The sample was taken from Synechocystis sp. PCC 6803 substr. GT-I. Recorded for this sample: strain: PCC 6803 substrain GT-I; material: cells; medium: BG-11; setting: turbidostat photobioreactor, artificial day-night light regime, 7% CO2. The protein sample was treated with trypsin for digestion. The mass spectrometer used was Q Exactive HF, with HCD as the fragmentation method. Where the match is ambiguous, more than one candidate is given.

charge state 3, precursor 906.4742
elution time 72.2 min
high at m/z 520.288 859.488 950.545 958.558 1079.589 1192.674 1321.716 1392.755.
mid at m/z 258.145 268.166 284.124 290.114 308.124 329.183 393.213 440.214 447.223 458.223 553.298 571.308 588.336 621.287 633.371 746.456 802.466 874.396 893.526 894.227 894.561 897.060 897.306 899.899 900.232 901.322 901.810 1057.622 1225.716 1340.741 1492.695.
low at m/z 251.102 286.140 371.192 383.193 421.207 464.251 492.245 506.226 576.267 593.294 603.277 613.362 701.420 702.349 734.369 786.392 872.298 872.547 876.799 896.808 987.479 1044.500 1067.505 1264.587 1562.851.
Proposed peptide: LSGEALMGDLGYGIDPAVVGTIAQEIK (0.99)
Share of listed intensity explained: 30% | Cleavages seen: 16 of 26 | Protein match: Uridylate kinase (pyrH, P74457) | Residues: 30-56 | Observed mass: 2716.401 Da
Fragment annotation: 859.488 (y8); 958.558 (y9); 1225.716 (y12); 458.223 (b5); 1057.622 (y10); 1492.695 (b15); 268.166 (internal PAV); 571.308 (b6); 588.336 (y5); 284.124 (internal DPA); 802.466 (y7); 440.214 (b5-H2O); 1340.741 (y13); 258.145 (b3); 874.396 (b9); 553.298 (b6-H2O); 1044.500 (b11); 613.362 (y12^2); 702.349 (b7); 987.479 (b10); 286.140 (internal GDL); 383.193 (internal GIDP); 1264.587 (b13); 701.420 (y6); 371.192 (internal QEI)